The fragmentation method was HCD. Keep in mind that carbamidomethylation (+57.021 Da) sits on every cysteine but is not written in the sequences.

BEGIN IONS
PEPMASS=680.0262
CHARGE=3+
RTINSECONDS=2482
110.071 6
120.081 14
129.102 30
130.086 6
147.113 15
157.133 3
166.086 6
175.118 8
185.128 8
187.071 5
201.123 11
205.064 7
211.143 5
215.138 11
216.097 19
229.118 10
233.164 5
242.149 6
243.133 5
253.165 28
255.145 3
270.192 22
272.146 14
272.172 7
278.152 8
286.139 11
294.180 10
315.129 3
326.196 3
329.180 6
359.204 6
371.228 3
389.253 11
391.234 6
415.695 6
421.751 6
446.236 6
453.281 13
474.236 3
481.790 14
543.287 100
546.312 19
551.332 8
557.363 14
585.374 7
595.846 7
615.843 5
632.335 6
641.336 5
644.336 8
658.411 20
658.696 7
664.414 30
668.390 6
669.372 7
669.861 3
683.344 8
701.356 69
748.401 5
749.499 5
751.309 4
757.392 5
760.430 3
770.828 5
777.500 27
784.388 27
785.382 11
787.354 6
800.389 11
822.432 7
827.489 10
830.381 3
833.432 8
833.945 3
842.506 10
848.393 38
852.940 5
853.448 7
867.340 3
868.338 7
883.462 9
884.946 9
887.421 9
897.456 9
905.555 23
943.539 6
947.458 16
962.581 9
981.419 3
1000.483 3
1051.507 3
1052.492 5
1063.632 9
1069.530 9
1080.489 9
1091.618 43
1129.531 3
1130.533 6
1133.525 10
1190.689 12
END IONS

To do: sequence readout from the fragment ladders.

In neutral form, the 3+ precursor at m/z 680.0262 has a mass of 2037.057 Da.

The y ions, taken from the C-terminus, build up from water plus a proton (19.018):
y1 175.118: +156.100 = R
y2 272.172: +97.054 = P
y3 359.204: +87.032 = S
y4 446.236: +87.032 = S
y5 543.287: +97.051 = P
y6 644.336: +101.049 = T
y7 701.356: +57.020 = G
y8 848.393: +147.037 = M(+15.99)
y9 947.458: +99.065 = V
y? 1133.525: +186.067 = a gap that could be W, or A + D, or E + G
Mass difference, last y ion to MH+: 904.54 = a gap that this step does not resolve

b ladder, starting at 1.007 for a proton, read from the N-terminus:
b2 270.192: +269.185 = a gap that could be L/I + R
b? 551.332: +281.140 = a gap that this step does not resolve
b? 664.414: +113.082 = L/I
b? 777.500: +113.086 = L/I
b? 905.555: +128.055 = Q
b? 962.581: +57.026 = G
b? 1091.618: +129.037 = E
b? 1190.689: +99.071 = V

These singly charged ions give only part of the sequence: [269.185 Da][281.140 Da]LLQGEVM(+15.99)GTPSSPR. L stands for leucine or isoleucine, which have the same mass.

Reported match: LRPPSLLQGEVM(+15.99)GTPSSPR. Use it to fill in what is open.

269.185 = LR (calculated 269.185)
281.140 = PPS (calculated 281.138)
Whole peptide: calculated 2037.068 Da, measured 2037.057.

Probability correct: 99%
Annotation:
  175.118 y1
  187.071 internal-GE
  201.123 internal-SL
  205.064 internal-M(+15.99)G
  229.118 internal-EV
  242.149 internal-LQ
  253.165 b2-17
  255.145 y2-17
  270.192 b2
  272.146 y5(2+)
  272.172 y2
  286.139 internal-GEV
  315.129 internal-QGE
  359.204 y3
  389.253 b7(2+)
  415.695 y8-18(2+)
  446.236 y4
  453.281 b8(2+)
  474.236 y9(2+)
  481.790 b9(2+)
  543.287 y5
  546.312 b10(2+)
  551.332 b5
  595.846 b11(2+)
  644.336 y6
  658.696 precursor-64(3+)
  664.414 b6
  669.372 b12(2+)
  683.344 y7-18
  701.356 y7
  748.401 b14(2+)
  749.499 a7
  777.500 b7
  830.381 y8-18
  848.393 y8
  883.462 y9-64
  884.946 y17(2+)
  905.555 b8
  947.458 y9
  962.581 b9
  1063.632 a10
  1069.530 y11-64
  1091.618 b10
  1133.525 y11
  1190.689 b11